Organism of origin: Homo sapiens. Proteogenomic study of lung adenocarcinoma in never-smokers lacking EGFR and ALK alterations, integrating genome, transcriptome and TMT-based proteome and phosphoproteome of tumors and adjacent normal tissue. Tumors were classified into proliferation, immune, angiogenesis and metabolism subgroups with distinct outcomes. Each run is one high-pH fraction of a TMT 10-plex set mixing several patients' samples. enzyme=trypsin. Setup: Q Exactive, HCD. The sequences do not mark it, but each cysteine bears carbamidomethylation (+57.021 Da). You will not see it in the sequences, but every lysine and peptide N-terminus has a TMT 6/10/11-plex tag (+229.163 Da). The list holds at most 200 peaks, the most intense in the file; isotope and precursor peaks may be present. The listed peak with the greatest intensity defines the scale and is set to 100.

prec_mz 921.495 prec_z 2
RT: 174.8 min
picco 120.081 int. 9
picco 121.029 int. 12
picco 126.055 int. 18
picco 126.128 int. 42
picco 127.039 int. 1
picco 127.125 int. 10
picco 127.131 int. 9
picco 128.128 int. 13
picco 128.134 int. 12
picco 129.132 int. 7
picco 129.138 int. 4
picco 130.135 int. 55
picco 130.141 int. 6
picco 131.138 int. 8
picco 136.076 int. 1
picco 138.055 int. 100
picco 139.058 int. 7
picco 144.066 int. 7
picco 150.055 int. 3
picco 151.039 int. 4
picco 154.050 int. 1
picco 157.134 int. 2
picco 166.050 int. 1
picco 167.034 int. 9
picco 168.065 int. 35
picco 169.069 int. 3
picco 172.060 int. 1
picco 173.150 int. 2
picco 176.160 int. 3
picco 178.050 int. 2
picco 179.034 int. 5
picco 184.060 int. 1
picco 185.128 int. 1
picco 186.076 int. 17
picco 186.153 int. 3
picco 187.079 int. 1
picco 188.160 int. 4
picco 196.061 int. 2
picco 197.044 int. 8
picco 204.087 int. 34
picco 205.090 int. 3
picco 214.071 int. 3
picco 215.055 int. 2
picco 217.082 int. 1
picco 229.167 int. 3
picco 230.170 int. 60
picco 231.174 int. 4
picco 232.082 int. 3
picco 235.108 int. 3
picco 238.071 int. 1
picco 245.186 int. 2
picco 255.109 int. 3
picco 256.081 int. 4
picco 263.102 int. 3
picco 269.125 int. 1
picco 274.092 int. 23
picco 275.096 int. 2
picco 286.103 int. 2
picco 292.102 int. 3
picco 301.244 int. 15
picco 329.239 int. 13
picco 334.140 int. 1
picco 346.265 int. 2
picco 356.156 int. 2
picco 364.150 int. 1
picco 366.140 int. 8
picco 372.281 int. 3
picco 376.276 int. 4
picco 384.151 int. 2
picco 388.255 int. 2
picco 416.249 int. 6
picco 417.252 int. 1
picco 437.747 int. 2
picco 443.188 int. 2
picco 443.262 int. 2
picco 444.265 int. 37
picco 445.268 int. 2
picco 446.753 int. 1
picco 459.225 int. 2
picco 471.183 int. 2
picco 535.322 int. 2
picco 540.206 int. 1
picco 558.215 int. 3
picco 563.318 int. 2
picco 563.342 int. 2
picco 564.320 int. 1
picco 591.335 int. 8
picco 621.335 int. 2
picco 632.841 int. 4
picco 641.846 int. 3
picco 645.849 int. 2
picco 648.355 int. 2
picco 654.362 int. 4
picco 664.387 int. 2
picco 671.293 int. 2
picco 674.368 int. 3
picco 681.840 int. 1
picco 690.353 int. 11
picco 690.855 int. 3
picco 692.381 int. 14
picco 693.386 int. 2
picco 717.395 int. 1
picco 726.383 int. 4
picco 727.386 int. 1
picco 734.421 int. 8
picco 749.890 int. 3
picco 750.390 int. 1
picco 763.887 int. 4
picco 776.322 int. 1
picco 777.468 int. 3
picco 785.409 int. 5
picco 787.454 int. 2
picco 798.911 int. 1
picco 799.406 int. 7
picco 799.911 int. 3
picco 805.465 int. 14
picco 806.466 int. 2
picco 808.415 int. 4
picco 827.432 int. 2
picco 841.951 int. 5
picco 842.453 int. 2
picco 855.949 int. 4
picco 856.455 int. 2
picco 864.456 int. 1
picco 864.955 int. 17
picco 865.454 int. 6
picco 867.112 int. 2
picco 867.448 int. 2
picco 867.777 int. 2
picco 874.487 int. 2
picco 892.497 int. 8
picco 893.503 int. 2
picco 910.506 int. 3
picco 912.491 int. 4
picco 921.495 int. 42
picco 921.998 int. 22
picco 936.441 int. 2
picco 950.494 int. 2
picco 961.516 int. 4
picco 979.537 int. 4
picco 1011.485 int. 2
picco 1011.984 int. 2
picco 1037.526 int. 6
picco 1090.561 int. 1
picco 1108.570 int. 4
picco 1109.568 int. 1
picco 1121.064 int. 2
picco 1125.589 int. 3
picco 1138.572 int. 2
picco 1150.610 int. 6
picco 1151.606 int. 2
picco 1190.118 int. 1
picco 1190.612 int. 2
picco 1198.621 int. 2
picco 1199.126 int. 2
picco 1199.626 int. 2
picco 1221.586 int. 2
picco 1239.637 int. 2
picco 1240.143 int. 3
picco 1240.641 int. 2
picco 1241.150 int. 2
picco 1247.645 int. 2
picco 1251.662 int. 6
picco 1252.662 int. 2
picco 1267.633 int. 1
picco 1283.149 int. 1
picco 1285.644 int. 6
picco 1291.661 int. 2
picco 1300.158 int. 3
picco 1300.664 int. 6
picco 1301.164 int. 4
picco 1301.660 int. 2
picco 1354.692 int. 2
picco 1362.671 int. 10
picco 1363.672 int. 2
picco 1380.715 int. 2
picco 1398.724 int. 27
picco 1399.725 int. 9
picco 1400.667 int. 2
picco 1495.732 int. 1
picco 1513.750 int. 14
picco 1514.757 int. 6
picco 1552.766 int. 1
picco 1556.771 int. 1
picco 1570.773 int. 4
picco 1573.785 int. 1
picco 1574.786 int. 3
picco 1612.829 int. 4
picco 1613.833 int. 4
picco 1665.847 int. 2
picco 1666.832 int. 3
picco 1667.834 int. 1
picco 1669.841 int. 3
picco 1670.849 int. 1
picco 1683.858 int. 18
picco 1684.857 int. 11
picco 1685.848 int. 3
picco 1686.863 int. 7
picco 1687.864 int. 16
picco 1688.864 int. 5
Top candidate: VDFTLSSERDFALL (99%)
Modifications: only the fixed ones | Monoisotopic mass: 1840.9774 Da | Explained intensity: 49% | Bonds covered: 13 of 13 | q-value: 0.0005 | Neutral mass: 1840.975 Da
Explained peaks:
m/z 230.17: cleaved tag
m/z 130.14: reporter
m/z 126.13: reporter
m/z 921.50: prec²⁺
m/z 444.27: b2
m/z 1398.72: y12
m/z 922.00: prec²⁺ isotope
m/z 301.24: a1
m/z 1513.75: y13
m/z 805.47: b5
m/z 692.38: b4
m/z 128.13: reporter
m/z 329.24: b1
m/z 128.13: reporter
m/z 690.35: b10²⁺
m/z 1362.67: b10-NH3
m/z 127.13: reporter
m/z 120.08: imm(F)
m/z 127.13: reporter
m/z 1399.73: y12 isotope
m/z 892.50: b6
m/z 131.14: reporter
m/z 734.42: y6
m/z 591.34: b3
m/z 129.13: reporter
m/z 799.41: b12²⁺
m/z 1251.66: y11
m/z 1037.53: y9
m/z 130.14: reporter
m/z 1514.76: y13 isotope
m/z 1150.61: y10
m/z 763.89: b11²⁺
m/z 129.14: reporter
m/z 855.95: b13²⁺
m/z 912.49: prec-H2O²⁺
m/z 1108.57: b8
m/z 961.52: b7-H2O
m/z 632.84: b9²⁺
m/z 979.54: b7
m/z 231.17: cleaved tag isotope
m/z 690.86: b10²⁺ isotope
m/z 799.91: b12²⁺ isotope
m/z 777.47: a5
m/z 674.37: b4-H2O
m/z 787.45: b5-H2O
m/z 664.39: a4
m/z 856.46: b13²⁺ isotope
m/z 1363.67: b10-NH3 isotope
m/z 445.27: b2 isotope
m/z 1380.72: y12-H2O
m/z 874.49: b6-H2O
m/z 563.34: a3
m/z 950.49: y8
m/z 693.39: b4 isotope
m/z 1252.66: y11 isotope
m/z 1247.65: b9-NH3
m/z 893.50: b6 isotope
m/z 245.19: y2
m/z 806.47: b5 isotope
m/z 1151.61: y10 isotope
m/z 681.84: b10-NH3²⁺
m/z 334.14: internal-DFA
m/z 1090.56: b8-H2O
m/z 717.40: y6-NH3
m/z 1495.73: y13-H2O
m/z 1109.57: b8 isotope
m/z 364.15: internal-DFT